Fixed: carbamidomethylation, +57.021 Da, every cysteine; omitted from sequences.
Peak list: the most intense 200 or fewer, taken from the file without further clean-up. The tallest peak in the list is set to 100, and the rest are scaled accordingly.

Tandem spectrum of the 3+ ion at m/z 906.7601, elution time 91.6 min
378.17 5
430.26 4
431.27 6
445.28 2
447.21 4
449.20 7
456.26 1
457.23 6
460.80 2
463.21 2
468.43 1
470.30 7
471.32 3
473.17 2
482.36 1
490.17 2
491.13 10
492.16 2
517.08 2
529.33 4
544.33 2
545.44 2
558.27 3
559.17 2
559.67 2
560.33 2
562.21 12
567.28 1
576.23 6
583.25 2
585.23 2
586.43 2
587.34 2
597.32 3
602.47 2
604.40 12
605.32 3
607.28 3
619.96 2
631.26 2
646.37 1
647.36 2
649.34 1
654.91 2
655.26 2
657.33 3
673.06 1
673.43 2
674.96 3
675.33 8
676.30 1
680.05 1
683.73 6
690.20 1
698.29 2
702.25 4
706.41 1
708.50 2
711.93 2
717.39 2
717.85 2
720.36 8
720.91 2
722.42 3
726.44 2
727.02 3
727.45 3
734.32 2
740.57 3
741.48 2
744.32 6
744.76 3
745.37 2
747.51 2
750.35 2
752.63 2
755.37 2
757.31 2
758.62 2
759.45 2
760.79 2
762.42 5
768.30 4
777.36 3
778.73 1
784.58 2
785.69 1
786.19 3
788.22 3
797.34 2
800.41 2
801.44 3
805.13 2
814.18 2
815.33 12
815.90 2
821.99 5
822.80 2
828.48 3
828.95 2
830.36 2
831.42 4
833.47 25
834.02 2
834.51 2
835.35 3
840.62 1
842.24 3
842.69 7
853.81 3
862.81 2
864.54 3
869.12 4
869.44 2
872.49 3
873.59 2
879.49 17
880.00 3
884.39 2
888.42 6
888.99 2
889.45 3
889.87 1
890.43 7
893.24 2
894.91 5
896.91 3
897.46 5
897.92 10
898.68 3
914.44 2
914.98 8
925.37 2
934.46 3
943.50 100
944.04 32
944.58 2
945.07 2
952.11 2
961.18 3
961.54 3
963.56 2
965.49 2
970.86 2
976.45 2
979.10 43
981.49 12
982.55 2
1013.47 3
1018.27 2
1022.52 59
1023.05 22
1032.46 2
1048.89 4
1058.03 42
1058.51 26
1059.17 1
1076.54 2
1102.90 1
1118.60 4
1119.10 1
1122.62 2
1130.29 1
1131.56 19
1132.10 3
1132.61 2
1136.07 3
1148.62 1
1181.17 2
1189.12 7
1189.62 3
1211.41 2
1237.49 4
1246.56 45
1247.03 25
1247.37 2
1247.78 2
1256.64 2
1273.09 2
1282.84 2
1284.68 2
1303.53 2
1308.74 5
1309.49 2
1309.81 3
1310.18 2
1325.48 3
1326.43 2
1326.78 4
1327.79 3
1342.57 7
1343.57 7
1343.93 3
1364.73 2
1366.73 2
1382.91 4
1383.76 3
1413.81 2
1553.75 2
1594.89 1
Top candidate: IIDDFASAGADYITFHPEATGHVDR
Posterior probability: 99%
Elemental formula: C121H176N32O40
Theoretical neutral mass: 2717.2722 Da
Explained intensity: 44%
Backbone bonds with an ion: 10 of 24
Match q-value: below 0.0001
Species: Prymnesium parvum
Observed mass: 2717.258 Da
Stretches of unproven order: D11-F15, P17-R25
Ion assignments: 981.49 -> y9; 491.13 -> y9(2+); 1118.60 -> y10; 879.49 -> y15(2+); 914.98 -> y16(2+); 943.50 -> y17(2+); 979.10 -> y18(2+); 1022.52 -> y19(2+); 1058.03 -> y20(2+); 1131.56 -> y21(2+); 1246.56 -> y23(2+); 457.23 -> b4; 604.40 -> b5; 675.33 -> b6; 762.42 -> b7; 833.47 -> b8; 890.43 -> b9; 961.54 -> b10; 657.33 -> b6-H2O; 744.32 -> b7-H2O; 815.33 -> b8-H2O; 605.32 -> b5 13C; 676.30 -> b6 13C

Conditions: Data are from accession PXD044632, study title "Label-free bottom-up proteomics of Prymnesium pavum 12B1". Organism: Prymnesium parvum. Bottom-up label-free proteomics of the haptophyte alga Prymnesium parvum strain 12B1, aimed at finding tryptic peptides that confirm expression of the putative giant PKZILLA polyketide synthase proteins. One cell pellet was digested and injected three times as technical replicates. Sample conditions: strain: 12B1; material: lyophilized cell pellet; extract: tryptic peptides (urea/SDS lysate). The digestion used trypsin. These are CID spectra acquired on Orbitrap Fusion. Low-resolution MS/MS; allow 0.5 m/z on fragment masses.